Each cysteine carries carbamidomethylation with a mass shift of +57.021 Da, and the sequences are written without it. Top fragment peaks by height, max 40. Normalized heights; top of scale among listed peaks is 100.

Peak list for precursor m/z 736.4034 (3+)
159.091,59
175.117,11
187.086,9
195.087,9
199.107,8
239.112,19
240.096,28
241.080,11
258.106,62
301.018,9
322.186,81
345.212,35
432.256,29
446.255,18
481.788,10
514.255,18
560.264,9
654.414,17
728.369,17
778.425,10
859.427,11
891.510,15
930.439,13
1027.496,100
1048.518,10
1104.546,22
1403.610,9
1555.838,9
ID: THLKGPTGVVIGYDDPVLPTK [very likely, 90%]
Calculated monoisotopic mass: 2206.1998 Da | Share of listed intensity explained: 22% | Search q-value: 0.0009 | Protein: Multifunctional fusion protein (rplJL, A0A0K2G9H7) | Organism: Nitrospira moscoviensis | Measured neutral mass: 2206.188 Da | Order not fixed by the main ion series: T1-H2, L3-V9, V10-I11, G12-D15, P16-L18, P19-K21
Peak annotations: b2 239.11 | y3 345.21 | b9^2 446.26 | y6 654.41 | y15-H2O^2 778.43 | b9 891.51 | y10 1104.55 | y15-H2O 1555.84

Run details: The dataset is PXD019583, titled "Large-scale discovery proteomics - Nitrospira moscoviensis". The sample derives from Nitrospira moscoviensis. Experimental condition: run type: fraction series; strain: M-1; genome: NZ_CP011801.1; material: cells; medium: NOB mineral salts medium with nitrite; setting: membrane bioreactor, steady state; extract: soluble protein fraction, high pH reversed-phase fractionated; fraction: high pH fraction 5. The digesting enzyme was trypsin. Run on Q Exactive.